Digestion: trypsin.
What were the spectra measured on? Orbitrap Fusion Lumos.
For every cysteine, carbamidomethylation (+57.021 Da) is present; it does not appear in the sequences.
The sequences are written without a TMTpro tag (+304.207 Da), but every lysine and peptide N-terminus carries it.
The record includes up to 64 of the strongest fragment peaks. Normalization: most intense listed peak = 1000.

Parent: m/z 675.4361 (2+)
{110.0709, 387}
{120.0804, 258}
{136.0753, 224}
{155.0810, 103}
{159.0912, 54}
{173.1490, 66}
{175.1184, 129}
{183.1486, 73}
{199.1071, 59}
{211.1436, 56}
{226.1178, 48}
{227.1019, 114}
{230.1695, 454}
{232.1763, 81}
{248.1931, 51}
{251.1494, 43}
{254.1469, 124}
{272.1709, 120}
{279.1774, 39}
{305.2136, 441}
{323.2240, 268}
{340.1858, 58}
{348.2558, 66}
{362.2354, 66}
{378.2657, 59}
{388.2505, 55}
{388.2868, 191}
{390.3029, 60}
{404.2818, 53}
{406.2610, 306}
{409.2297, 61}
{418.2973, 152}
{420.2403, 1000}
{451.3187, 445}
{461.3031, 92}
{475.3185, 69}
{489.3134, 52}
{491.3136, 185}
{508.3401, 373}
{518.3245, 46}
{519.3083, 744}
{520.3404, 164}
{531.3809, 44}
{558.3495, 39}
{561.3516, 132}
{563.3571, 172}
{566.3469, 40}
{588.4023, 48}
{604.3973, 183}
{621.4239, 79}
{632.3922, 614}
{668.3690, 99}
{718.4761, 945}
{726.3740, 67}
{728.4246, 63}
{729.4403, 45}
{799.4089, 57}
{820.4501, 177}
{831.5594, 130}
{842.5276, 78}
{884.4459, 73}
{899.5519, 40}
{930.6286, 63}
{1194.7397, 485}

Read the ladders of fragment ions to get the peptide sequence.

For precursor m/z 675.4361 and charge 2+: neutral mass 1348.858 Da.

y ions read from the C-terminal end; the starting point is water plus a proton (19.018):
y1 451.3187: +432.3009 = K(+304.21)
y2 508.3401: +57.0214 = G
y3 621.4239: +113.0838 = L/I
y4 718.4761: +97.0522 = P
y5 831.5594: +113.0833 = L/I
y6 930.6286: +99.0692 = V
From the last y ion up to MH+: 419.24 = D with the terminal +304.21

b series | from N-terminus | start H+ (1.007):
b1 420.2403: +419.2330 = D with the terminal +304.21
b2 519.3083: +99.0680 = V
b3 632.3922: +113.0839 = L/I
b4 729.4403: +97.0481 = P
b5 842.5276: +113.0873 = L/I
b6 899.5519: +57.0243 = G
Delta (MH+ - H2O - last b): 432.30 = K(+304.21)

The matching peptide is DVLPLGK; 1348.858 Da is its calculated mass. The mass differences alone cannot distinguish L from I.

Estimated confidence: very high
Assignments: 420.2403 = b1+ | 718.4761 = y4+ | 519.3083 = b2+ | 632.3922 = b3+ | 451.3187 = y1+ | 305.2136 = whole tag | 508.3401 = y2+ | 491.3136 = a2+ | 604.3973 = a3+ | 831.5594 = y5+ | 621.4239 = y3+ | 842.5276 = b5+ | 183.1486 = int(LP-CO) | 930.6286 = y6+ | 211.1436 = int(LP) | 729.4403 = b4+ | 899.5519 = b6+